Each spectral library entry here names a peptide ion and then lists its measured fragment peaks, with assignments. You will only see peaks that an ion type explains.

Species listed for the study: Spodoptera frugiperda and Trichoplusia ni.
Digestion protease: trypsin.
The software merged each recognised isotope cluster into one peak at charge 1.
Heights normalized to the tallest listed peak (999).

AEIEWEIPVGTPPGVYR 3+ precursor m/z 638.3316
[173.091]=247 a2
[175.118]=124 y1
[201.087]=419 b2
[296.164]=126 y5²⁺
[512.785]=188 y10-H2O²⁺
[574.291]=213 y5-NH3
[591.326]=657 y5
[688.377]=999 y6
[758.339]=420 b6
[846.448]=980 y8
[871.417]=199 b7
[945.511]=221 y9
[1024.560]=564 y10-H2O
[1042.571]=925 y10
Chance of being right: 99%

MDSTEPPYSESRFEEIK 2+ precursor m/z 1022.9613
[147.112]=15 y1
[247.075]=44 b2
[260.197]=35 y2
[316.098]=11 b3-H2O
[334.108]=12 b3
[417.143]=38 b4-H2O
[546.185]=28 b5-H2O
[908.477]=38 y7
[1124.559]=26 y9
[1287.627]=37 y10
[1384.676]=279 y11
[1463.704]=102 y12-H2O
[1481.726]=999 y12
[1711.811]=22 y14
[1785.726]=27 b15
Chance of being right: 99%